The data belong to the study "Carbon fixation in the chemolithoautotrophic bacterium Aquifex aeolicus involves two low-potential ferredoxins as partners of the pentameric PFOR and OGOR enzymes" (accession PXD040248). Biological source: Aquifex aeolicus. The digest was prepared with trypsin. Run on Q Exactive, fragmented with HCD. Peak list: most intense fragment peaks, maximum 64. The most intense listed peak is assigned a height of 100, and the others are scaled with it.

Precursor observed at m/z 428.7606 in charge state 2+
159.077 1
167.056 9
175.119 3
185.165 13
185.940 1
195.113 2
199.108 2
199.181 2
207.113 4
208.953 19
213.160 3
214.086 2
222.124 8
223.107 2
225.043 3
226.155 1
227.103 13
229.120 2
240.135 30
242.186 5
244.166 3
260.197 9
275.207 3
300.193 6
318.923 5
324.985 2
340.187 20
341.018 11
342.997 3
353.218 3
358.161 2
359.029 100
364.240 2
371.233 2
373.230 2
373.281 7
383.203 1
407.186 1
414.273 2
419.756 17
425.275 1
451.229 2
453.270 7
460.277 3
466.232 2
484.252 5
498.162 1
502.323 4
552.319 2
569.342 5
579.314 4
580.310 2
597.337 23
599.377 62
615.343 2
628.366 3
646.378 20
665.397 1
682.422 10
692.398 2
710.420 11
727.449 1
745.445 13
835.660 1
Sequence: EKPEILK
How sure: 0.99
Modifications: none | Formula: C39H69N9O12 | Calculated monoisotopic mass: 855.5066 Da | Precursor mass error: +0.1 ppm | Bonds covered: 5 of 6 | Source protein: Probable glycine dehydrogenase (decarboxylating) subunit 2 (gcvPB, O67740) | Species: Aquifex aeolicus
What each peak is:
260.197 y2
373.281 y3
502.323 y4
599.377 y5
300.193 y5^2
364.240 y6^2
242.186 y2-H2O
240.135 b2-H2O
466.232 b4-H2O
579.314 b5-H2O
692.398 b6-H2O
419.756 precursor-H2O^2
340.187 internal PEI
453.270 internal PEIL